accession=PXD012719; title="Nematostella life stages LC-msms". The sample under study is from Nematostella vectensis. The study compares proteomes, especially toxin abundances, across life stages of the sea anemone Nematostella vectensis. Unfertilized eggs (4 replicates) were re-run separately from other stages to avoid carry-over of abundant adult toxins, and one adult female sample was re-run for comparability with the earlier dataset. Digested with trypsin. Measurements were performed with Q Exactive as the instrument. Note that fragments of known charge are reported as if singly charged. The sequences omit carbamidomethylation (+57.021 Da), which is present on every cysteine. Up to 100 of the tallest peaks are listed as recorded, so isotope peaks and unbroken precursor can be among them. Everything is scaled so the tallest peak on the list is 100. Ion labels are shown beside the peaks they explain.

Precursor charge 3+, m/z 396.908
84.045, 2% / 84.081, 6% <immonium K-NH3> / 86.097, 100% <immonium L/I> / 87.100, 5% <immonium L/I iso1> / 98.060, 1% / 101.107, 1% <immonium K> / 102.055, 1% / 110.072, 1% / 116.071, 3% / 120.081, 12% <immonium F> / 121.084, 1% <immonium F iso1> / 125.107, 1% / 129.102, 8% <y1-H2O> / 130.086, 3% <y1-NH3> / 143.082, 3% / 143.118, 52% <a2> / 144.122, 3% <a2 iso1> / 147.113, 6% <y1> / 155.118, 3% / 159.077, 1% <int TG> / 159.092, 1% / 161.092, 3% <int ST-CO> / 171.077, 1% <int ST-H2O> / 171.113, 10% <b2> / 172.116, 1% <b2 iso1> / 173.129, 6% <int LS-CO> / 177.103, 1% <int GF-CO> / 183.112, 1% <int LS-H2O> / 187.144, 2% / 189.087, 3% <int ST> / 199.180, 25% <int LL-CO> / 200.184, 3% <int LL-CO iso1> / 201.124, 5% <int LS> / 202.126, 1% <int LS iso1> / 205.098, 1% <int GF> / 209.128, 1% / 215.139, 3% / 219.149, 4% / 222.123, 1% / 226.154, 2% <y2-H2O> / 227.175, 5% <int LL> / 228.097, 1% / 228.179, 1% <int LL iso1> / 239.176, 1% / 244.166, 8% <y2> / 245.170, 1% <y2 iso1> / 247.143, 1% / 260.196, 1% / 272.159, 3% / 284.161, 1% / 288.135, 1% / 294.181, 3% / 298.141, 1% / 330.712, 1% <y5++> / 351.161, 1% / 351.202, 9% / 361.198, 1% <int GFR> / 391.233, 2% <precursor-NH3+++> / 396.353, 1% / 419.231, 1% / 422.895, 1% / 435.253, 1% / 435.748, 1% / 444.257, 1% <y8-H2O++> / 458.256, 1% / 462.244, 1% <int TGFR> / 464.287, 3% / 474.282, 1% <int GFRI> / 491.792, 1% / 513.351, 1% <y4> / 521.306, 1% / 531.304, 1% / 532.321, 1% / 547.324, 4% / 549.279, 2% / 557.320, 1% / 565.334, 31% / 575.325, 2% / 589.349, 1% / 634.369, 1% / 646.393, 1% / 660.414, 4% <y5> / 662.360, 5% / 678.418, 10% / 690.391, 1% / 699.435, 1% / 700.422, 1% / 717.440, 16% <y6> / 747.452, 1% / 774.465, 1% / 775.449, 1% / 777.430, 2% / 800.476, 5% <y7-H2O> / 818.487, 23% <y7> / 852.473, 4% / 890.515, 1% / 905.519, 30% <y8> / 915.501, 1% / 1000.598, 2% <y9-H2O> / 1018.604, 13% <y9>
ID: GLLSTGFRIPK
Estimated confidence: 0.99
Alternative assignments: none close
Elemental formula: C55H93N15O14
Measured neutral mass: 1187.702 Da